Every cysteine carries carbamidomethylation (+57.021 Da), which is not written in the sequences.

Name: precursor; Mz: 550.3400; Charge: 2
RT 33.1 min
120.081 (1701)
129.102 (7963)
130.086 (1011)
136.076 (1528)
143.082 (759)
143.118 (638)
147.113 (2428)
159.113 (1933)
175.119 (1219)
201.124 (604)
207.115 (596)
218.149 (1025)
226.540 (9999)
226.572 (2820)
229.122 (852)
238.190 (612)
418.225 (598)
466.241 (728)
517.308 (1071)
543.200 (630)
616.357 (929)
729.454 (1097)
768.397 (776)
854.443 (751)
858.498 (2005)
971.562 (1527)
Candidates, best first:
  KLELVVEAAK, very strong, 99%
Molecular formula: C50H90N12O15 | Theoretical neutral mass: 1098.6649 Da | Explained intensity: 44% | Bonds covered: 8 of 9 | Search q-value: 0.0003 | Measured neutral mass: 1098.665 Da
Fragment ions: 129.10 -> y1-18 | 147.11 -> y1 | 858.50 -> y8 | 971.56 -> y9 | 729.45 -> y7 | 517.31 -> y5 | 218.15 -> y2 | 130.09 -> y1-17 | 616.36 -> y6 | 201.12 -> y2-17 | 418.23 -> y4

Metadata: Derived from Fomitopsis pinicola. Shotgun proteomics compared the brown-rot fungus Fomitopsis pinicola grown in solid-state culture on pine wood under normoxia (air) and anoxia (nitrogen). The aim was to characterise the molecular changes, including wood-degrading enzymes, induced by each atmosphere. Proteolytic enzyme: trypsin. Tandem mass spectra were obtained on Orbitrap Exploris 480.